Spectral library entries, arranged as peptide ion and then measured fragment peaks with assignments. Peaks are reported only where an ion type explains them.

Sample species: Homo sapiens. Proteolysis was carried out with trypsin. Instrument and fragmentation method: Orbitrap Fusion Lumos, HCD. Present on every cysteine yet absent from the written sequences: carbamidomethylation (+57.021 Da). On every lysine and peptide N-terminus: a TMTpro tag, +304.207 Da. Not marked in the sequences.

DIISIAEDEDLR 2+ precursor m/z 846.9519
175.119 18 y1
288.203 100 y2
403.230 6 y3
420.242 29 b1
532.272 20 y4
533.325 17 b2
646.410 13 b3
733.441 10 b4
1273.662 7 y11
1405.700 6 b10
Match confidence: 0.99

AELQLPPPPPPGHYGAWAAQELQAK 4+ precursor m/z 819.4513
167.118 6 int PP-CO
195.112 6 int PP
242.149 6 int LQ
376.251 9 b1
451.320 38 y1
505.294 36 b2
522.357 46 y2
618.378 30 b3
633.390 8 y3-NH3
650.416 27 y3
718.442 8 a4
746.437 100 b4
763.500 16 y4
831.526 10 a5
859.521 72 b5
892.542 10 y5
1014.535 10 y16^2
1015.036 18 y16^2 iso1
1020.601 5 y6
1063.061 11 y17^2
1063.562 23 y17^2 iso1
1091.638 6 y7
1111.587 10 y18^2
Match confidence: 0.99

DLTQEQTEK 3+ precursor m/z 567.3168
240.098 15 int QE-H2O
258.109 13 int QE
281.680 9 y2-H2O^2
305.215 12 cleaved tag
396.233 11 y4-H2O^2
420.242 49 b1
451.320 100 y1
533.326 59 b2
562.353 18 y2-H2O
580.363 70 y2
616.363 36 b3-H2O
634.373 56 b3
681.410 54 y3
744.421 8 b4-H2O
762.432 49 b4
791.458 11 y4-H2O
792.440 11 y4-NH3
809.468 9 y4
891.474 34 b5
920.500 11 y5-H2O
Match confidence: 0.99